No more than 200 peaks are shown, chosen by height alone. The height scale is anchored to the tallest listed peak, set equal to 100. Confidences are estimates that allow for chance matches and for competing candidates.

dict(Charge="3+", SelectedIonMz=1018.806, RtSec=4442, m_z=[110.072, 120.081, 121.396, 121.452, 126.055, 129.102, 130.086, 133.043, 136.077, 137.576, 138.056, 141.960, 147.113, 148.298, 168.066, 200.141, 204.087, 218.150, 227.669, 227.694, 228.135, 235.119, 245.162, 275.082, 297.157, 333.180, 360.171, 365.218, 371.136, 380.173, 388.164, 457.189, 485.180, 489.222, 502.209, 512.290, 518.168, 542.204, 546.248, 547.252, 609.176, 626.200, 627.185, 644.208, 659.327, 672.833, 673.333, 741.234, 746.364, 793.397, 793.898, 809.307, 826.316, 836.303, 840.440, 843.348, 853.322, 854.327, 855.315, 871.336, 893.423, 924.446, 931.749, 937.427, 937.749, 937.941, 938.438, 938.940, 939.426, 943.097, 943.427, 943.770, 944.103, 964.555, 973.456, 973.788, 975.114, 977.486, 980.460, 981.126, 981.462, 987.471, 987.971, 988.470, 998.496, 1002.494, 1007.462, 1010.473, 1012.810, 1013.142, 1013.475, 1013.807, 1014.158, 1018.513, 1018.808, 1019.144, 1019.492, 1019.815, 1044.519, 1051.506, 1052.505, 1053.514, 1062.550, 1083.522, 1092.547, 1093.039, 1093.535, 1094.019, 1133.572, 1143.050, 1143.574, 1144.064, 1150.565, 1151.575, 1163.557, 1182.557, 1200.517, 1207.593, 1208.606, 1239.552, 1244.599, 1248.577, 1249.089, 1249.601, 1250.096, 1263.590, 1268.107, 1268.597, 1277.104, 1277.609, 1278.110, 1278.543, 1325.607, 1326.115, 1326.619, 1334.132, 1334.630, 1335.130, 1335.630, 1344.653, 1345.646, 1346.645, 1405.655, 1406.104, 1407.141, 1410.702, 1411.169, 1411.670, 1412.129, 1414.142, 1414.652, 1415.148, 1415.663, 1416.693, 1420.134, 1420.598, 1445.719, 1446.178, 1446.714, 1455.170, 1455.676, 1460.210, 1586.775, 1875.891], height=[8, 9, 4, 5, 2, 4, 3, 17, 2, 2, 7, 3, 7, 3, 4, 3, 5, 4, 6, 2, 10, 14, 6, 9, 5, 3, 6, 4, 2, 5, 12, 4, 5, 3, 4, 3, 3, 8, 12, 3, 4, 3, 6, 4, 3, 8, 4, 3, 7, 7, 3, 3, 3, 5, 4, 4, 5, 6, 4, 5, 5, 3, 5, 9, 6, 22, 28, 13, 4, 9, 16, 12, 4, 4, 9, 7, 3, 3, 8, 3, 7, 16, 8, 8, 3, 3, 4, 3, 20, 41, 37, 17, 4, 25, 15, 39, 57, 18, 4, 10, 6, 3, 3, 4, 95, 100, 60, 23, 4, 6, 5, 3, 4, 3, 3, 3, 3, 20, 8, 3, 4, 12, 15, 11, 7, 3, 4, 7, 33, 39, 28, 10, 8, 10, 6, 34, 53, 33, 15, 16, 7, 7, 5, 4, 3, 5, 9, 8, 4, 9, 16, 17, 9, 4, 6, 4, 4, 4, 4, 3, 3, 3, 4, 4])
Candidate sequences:
1. GGIC(+57.02)NGD(-18.01)GGTPLVC(+57.02)EGLAHGVASFSLGPC(+57.02)GR (leaning)
2. GGIC(+57.02)NGDGGT(-18.01)PLVC(+57.02)EGLAHGVASFSLGPC(+57.02)GR (doubtful)
The fragments leave the site open.
Measured neutral mass: 3053.396 Da
Peak assignments under the best match:
imm(H) 110.072
imm(F) 120.081
imm(C(cam)) 133.043
a3 200.141
b3 228.135
internal C(+57.02)N 275.082
a4 360.171
b4 388.164
b5-17 485.180
y4 489.222
b5 502.209
b6-17 542.204
y5 546.248
y5 isotope 547.252
y6 659.327
y13^2 672.833
y13^2 isotope 673.333
y7 746.364
y16^2 793.397
y16^2 isotope 793.898
a10 843.348
b10-18 853.322
b10-17 854.327
b10 871.336
y8 893.423
y18^2 937.941
y18^2 isotope 938.438
y18^2 2nd isotope 938.940
y28^3 943.097
y28^3 isotope 943.427
y9 980.460
y9 isotope 981.462
y19^2 987.471
y19^2 isotope 987.971
y19^2 2nd isotope 988.470
precursor-18^3 1012.810
precursor-17^3 1013.142
precursor-17^3 isotope 1013.475
precursor-17^3 2nd isotope 1013.807
precursor^3 1018.808
precursor^3 isotope 1019.144
y10 1051.506
y10 isotope 1052.505
y10 2nd isotope 1053.514
y21-18^2 1083.522
y21^2 1092.547
y21^2 isotope 1093.039
y21^2 2nd isotope 1093.535
y22^2 1143.050
y11 1150.565
y11 isotope 1151.575
y12 1207.593
y12 isotope 1208.606
y25^2 1248.577
y25^2 isotope 1249.089
y25^2 2nd isotope 1249.601
y25^2 3rd isotope 1250.096
y26-18^2 1268.107
y26-17^2 1268.597
y26^2 1277.104
y26^2 isotope 1277.609
y26^2 2nd isotope 1278.110
y27-17^2 1325.607
y27-17^2 isotope 1326.115
y27-17^2 2nd isotope 1326.619
y27^2 1334.132
y27^2 isotope 1334.630
y27^2 2nd isotope 1335.130
y27^2 3rd isotope 1335.630
y13 1344.653
y13 isotope 1345.646
y13 2nd isotope 1346.645
y28-17^2 1405.655
b29^2 1412.129
y28^2 1414.142
y28^2 isotope 1414.652
y28^2 2nd isotope 1415.148

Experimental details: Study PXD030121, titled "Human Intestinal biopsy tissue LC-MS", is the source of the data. Organism of origin: Homo sapiens. Sample details: material: colon biopsy tissue; clinical group: severe ulcerative colitis; treatment: none (no infliximab history). Peptides were generated by digestion with trypsin. Instrument = Orbitrap Exploris 480; fragmentation = HCD.